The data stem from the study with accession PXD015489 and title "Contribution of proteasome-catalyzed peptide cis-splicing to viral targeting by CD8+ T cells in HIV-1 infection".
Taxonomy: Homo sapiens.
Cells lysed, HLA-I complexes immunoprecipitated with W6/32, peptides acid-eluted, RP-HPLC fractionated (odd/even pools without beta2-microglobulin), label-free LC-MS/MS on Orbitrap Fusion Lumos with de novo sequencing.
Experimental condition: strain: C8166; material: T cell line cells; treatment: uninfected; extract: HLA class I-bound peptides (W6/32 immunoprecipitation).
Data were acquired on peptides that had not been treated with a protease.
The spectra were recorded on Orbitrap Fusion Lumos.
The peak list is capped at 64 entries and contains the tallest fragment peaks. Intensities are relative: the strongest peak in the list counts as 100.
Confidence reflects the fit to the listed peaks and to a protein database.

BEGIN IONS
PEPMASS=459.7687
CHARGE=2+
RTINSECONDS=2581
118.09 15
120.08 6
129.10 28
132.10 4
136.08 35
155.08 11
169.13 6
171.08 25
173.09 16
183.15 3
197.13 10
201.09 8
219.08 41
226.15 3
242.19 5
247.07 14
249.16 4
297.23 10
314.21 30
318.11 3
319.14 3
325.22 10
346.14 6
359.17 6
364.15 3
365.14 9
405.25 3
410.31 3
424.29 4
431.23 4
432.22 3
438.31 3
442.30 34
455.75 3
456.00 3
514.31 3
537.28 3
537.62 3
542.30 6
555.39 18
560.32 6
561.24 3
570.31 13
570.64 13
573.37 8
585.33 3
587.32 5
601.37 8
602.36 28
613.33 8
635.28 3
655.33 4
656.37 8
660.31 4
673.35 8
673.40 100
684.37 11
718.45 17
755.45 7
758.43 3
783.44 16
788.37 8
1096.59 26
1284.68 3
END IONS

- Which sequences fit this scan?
  #1 EAYLKPVV [0.99]

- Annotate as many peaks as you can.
  118.09 (y1); 136.08 (imm. Y); 173.09 (a2); 201.09 (b2); 314.21 (y3); 325.22 (int(KPV)); 346.14 (b3-H2O); 364.15 (b3); 405.25 (int(YLK)); 424.29 (y4-H2O); 438.31 (int(LKPV)); 442.30 (y4); 555.39 (y5); 587.32 (b5-H2O); 684.37 (b6-H2O); 718.45 (y6); 783.44 (b7-H2O)
Looks chimeric with: DMASRVQL (2+, m/z 460.24): 132.10 (y1); 247.07 (b2); 318.11 (b3); 561.24 (b5); 602.36 (y5); 660.31 (b6); 673.40 (y6); 788.37 (b7)